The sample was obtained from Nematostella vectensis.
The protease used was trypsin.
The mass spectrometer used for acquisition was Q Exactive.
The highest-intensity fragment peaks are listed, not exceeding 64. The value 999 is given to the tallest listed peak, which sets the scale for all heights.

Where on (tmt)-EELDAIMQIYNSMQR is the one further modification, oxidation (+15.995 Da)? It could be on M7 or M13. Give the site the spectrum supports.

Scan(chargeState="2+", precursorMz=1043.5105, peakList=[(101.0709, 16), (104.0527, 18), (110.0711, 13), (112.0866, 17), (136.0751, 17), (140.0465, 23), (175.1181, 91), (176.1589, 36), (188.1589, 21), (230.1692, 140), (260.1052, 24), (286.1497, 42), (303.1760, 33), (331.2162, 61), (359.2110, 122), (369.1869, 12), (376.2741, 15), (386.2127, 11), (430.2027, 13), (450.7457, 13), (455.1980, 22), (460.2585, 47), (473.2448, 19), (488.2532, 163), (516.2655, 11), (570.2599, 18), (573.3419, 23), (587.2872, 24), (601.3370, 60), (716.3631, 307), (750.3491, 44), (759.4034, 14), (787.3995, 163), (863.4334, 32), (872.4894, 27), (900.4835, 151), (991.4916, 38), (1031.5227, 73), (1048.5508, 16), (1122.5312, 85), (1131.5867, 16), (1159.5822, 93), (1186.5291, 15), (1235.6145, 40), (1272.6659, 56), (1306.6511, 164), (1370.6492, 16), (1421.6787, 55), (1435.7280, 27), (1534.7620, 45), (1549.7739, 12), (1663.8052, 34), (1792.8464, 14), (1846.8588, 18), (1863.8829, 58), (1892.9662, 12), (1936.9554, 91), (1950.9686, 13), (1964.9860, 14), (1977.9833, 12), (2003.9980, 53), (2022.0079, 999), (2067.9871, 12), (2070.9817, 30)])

Compatible with b7 at 1031.5227, b8 at 1159.5822 and b9 at 1272.6659: M13. Not compatible: M7. The modification is placed on M13, which gives (tmt)-EELDAIMQIYNSM(ox)QR.

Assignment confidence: 0.99
Ions assigned:
* 716.3631 = b4
* 1306.6511 = y11-64
* 488.2532 = b2
* 787.3995 = b5
* 900.4835 = b6
* 230.1692 = cleaved tag
* 359.2110 = b1
* 1159.5822 = b8
* 175.1181 = y1
* 1122.5312 = y9-64
* 1031.5227 = b7
* 331.2162 = a1
* 601.3370 = b3
* 1272.6659 = b9
* 1421.6787 = y12-64
* 460.2585 = a2
* 1534.7620 = y13-64
* 750.3491 = y6-64
* 286.1497 = y2-17
* 1235.6145 = y10-64
* 991.4916 = y8-64
* 1663.8052 = y14-64
* 303.1760 = y2
* 863.4334 = y7-64
* 872.4894 = a6
* 1435.7280 = b10
* 260.1052 = internal MQ
* 587.2872 = y5-64
* 573.3419 = a3
* 473.2448 = y4-64
* 104.0527 = M immonium
* 112.0866 = R-17 immonium
* 136.0751 = Y immonium
* 1370.6492 = y11
* 101.0709 = Q immonium
* 1131.5867 = a8
* 1186.5291 = y9
* 759.4034 = a5
* 1549.7739 = b11
* 386.2127 = y3-64